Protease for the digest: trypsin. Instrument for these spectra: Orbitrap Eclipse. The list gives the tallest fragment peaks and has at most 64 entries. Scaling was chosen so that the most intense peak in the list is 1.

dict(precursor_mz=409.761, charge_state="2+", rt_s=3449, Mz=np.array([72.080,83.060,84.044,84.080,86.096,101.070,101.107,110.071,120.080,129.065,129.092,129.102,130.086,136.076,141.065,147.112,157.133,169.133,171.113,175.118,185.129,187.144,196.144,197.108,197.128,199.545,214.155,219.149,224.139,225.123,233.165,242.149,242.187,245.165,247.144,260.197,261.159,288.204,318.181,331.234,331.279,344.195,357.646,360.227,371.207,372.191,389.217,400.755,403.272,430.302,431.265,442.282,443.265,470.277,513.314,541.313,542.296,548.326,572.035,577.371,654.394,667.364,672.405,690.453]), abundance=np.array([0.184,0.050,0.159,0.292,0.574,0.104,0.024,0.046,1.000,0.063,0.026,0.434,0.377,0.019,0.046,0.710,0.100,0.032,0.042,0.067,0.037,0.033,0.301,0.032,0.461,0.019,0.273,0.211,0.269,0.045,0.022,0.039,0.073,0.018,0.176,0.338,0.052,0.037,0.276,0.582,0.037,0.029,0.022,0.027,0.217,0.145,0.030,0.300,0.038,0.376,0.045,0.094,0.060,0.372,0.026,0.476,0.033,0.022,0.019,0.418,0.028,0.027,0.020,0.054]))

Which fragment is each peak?
147.11 [y1], 260.20 [y2], 331.23 [y3], 430.30 [y4], 577.37 [y5], 690.45 [y6], 242.15 [b2], 389.22 [b3], 672.41 [b6], 129.10 [y1-H2O], 130.09 [y1-NH3], 242.19 [y2-H2O], 224.14 [b2-H2O], 225.12 [b2-NH3], 371.21 [b3-H2O], 372.19 [b3-NH3], 470.28 [b4-H2O], 541.31 [b5-H2O], 542.30 [b5-NH3], 654.39 [b6-H2O], 101.07 [a1], 214.16 [a2], 400.76 [prec-H2O++], 157.13 [internal AL-CO], 171.11 [internal VA], 185.13 [internal AL], 219.15 [internal FV-CO], 233.17 [internal LF-CO], 247.14 [internal FV], 261.16 [internal LF], 318.18 [internal FVA], 360.23 [internal LFV], 431.27 [internal LFVA], 72.08 [imm(V)], 84.04 [imm(Q-NH3)], 84.08 [imm(K-NH3)], 86.10 [imm(L/I)], 101.11 [imm(K)], 120.08 [imm(F)]

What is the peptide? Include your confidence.
  QLFVALK [0.99]

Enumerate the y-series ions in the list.
y1, y2, y3, y4, y5 and y6.

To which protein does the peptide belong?
non-specific serine/threonine protein kinase (TGME49_313180, S8GC60), residues 678 to 684.